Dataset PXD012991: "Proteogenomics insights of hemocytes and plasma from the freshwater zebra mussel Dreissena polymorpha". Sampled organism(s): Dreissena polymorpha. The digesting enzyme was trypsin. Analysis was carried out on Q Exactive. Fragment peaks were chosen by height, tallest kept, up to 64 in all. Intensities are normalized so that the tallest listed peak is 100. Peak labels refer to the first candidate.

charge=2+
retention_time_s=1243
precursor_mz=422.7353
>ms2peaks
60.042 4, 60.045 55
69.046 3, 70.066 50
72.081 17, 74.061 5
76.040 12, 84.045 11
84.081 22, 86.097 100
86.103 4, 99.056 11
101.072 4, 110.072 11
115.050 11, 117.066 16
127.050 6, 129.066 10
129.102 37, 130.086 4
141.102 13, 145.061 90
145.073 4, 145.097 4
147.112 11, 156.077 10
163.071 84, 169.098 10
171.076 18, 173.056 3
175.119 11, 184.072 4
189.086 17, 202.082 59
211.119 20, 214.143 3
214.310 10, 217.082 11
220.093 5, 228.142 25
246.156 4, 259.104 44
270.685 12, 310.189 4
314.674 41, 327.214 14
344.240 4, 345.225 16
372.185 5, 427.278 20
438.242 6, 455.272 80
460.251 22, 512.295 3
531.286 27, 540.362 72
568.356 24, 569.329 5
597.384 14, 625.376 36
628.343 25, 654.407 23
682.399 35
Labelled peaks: y1 = 76.040 | y2 = 163.071 | y3 = 220.093 | b2 = 228.142 | b3 = 327.214 | b4 = 455.272 | b5 = 568.356 | b6 = 625.376 | b7 = 682.399 | y2-H2O = 145.061 | y3-H2O = 202.082 | y4-H2O = 259.104 | y5-H2O = 372.185 | b2-NH3 = 211.119 | b3-NH3 = 310.189 | b4-NH3 = 438.242 | a4 = 427.278 | a5 = 540.362 | a6 = 597.384 | a7 = 654.407 | internal GG = 115.050 | imm. S = 60.045 | imm. V = 72.081 | imm. Q-NH3 = 84.045 | imm. L/I = 86.097 | imm. Q = 101.072
Call: ARVQIGGSG, 99%
Molecular formula: C34H61N13O12 | Precursor error: -0.3 ppm | Matched intensity: 65% | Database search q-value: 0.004 | Source protein: VWFA domain-containing protein (DPMN_143807, A0A9D4JKC9) | Location: 684-692 | Taxon: Dreissena polymorpha | Cleavage: one end was not made by the enzyme